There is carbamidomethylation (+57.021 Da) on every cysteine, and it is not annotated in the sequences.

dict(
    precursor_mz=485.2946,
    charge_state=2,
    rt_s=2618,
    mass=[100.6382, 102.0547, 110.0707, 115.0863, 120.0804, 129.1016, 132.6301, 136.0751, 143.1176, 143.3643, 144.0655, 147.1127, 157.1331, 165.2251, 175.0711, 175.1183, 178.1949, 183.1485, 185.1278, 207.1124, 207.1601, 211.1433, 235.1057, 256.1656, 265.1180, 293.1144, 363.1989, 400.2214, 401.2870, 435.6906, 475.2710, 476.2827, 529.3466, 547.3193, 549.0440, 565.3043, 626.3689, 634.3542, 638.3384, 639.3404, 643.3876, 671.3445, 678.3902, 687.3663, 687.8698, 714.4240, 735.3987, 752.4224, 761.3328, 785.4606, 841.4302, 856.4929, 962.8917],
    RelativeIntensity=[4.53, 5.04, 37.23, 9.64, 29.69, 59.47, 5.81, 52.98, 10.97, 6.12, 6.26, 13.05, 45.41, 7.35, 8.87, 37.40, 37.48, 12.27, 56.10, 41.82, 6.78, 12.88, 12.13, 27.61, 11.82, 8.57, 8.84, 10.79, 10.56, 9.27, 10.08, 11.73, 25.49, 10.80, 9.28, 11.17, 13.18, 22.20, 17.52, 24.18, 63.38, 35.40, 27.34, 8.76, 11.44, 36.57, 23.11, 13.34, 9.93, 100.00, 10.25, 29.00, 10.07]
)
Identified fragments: 157.1331: a2, 175.1183: y1, 185.1278: b2, 256.1656: b3, 401.2870: y3, 529.3466: y5, 643.3876: y6, 714.4240: y7, 785.4606: y8, 856.4929: y9
Peptide: LAAANGALLR 99%
Mods: none | Formula: C42H76N14O12 | Theoretical neutral mass: 968.5767 Da | Precursor mass error: -2.1 ppm | Explained intensity: 38% | Backbone bonds with an ion: 7 of 9 | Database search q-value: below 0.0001 | Protein match: Transmembrane protein 268 (TMEM268, Q5VZI3) | Residues: 167-176 | Species: Homo sapiens | Stretches of unproven order: G6-A7
Another precursor seems to contribute: SFTSALTSR, charge 2, m/z 485.25; its peaks: 235.1057: b2, 363.1989: y3, 476.2827: y4, 547.3193: y5, 634.3542: y6, 735.3987: y7

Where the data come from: Sample organism: Homo sapiens. Sample details: material: retinal pigment epithelium, organelle-enriched fraction; clinical group: no AMD (Minnesota Grading System stage 1). Proteolysis was carried out with trypsin. Data acquired on Orbitrap Fusion Lumos.